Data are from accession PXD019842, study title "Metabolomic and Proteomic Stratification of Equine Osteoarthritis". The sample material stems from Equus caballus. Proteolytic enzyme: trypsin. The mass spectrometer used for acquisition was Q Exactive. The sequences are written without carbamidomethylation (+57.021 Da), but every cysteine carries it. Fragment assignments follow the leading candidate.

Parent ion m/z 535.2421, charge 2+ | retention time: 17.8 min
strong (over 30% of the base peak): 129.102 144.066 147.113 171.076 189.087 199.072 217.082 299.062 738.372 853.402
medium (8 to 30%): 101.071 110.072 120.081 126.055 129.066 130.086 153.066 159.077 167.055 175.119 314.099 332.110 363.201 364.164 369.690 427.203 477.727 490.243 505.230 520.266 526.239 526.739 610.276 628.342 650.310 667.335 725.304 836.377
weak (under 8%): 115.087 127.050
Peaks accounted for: 147.113 -> y_1 | 364.164 -> y_3 | 520.266 -> y_4 | 667.335 -> y_5 | 738.372 -> y_6 | 369.690 -> y_6 2+ | 853.402 -> y_7 | 427.203 -> y_7 2+ | 477.727 -> y_8 2+ | 217.082 -> b_2 | 332.110 -> b_3 | 129.102 -> y_1-H2O | 130.086 -> y_1-NH3 | 650.310 -> y_5-NH3 | 836.377 -> y_7-NH3 | 199.072 -> b_2-H2O | 314.099 -> b_3-H2O | 189.087 -> a_2 | 526.239 -> precursor-H2O 2+ | 490.243 -> int. DAFR | 120.081 -> immonium F | 526.739 -> precursor-H2O 2+ iso1
Putative IDs:
* DTDAFRGCK [secure]
Elemental formula: C43H68N14O16S; Calculated monoisotopic mass: 1068.4658 Da; Explained intensity: 61%; Backbone bonds with an ion: 7 of 8; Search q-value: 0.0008; Observed mass: 1068.470 Da